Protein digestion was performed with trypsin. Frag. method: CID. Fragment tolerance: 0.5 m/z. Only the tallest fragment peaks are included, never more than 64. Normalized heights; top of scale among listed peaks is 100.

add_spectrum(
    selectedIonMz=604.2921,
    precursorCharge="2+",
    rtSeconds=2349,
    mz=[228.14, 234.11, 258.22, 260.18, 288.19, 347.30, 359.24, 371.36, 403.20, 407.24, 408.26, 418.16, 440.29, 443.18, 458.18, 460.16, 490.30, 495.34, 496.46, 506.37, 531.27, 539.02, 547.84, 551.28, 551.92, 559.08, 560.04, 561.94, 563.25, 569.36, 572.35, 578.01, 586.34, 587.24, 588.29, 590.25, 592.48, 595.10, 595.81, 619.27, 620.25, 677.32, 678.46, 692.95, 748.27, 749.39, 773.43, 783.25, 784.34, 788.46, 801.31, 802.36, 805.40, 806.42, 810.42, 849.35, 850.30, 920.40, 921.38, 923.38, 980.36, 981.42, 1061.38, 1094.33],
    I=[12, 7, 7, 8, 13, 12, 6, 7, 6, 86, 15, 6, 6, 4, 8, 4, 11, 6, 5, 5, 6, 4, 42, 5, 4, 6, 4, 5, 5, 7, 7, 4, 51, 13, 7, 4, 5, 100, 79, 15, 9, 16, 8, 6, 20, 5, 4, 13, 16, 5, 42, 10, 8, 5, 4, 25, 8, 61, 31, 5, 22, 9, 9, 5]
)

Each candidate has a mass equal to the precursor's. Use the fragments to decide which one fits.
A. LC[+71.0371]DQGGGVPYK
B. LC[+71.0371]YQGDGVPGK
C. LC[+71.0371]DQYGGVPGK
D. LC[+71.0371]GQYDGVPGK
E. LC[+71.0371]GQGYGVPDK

Option: A; peptide: LC[+71.0371]DQGGGVPYK.

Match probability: 90%
Ion assignments: y3 407.24, y4 506.37, y5 563.25, y6 620.25, y7 677.32, y8 805.40, y9 920.40, y10^2 547.84, b2 288.19, b4 531.27, b8 801.31, b10 1061.38, b8-18 783.25, b8-17 784.34, a2 260.18, p-18^2 595.10, y3 M+1 408.26, y7 M+1 678.46, b8 M+1 802.36, y8 M+1 806.42, y9 M+1 921.38